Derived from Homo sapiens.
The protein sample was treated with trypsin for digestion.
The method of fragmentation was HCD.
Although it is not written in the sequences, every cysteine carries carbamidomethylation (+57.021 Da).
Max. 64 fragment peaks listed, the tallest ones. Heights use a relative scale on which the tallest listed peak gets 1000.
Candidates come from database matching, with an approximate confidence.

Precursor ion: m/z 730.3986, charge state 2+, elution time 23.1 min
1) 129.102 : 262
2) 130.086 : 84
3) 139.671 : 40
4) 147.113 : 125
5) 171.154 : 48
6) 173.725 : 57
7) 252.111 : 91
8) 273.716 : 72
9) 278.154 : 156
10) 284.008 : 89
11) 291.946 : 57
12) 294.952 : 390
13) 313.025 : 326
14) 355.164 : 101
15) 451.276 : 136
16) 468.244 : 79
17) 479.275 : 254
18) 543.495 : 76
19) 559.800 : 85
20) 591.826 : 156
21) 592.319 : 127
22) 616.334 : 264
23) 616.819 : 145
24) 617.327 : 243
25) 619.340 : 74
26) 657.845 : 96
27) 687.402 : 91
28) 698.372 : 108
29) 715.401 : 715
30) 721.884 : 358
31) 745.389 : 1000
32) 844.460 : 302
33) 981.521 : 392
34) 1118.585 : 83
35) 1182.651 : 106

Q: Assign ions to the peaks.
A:
147.113 → y1 +K
278.154 → y2 +M
745.389 → y6
844.460 → y7 +V
981.521 → y8 +H
1118.585 → y9 +H
559.800 → y9(2+)
616.819 → y10(2+) +N
479.275 → b4
616.334 → b5 +H
715.401 → b6 +V
1182.651 → b10
591.826 → b10(2+)
129.102 → y1-18
130.086 → y1-17
698.372 → b6-17
451.276 → a4
721.884 → parent-17(2+)
252.111 → internal NH
355.164 → internal PEQ

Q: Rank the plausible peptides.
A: VKNHHVPEQLMK
Conf.: 99%

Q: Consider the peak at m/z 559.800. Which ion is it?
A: Assignment for m/z 559.800: y9(2+), i.e. the last 9 residues (HHVPEQLMK), charge 2+.

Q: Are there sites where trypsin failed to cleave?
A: 1, after K2.

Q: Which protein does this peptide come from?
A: Cadherin-19 (CDH19, Q9H159), residues 336 to 347.

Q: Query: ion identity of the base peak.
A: The identity of the m/z 745.389 peak is y6: the last 6 residues (PEQLMK), charge 1+.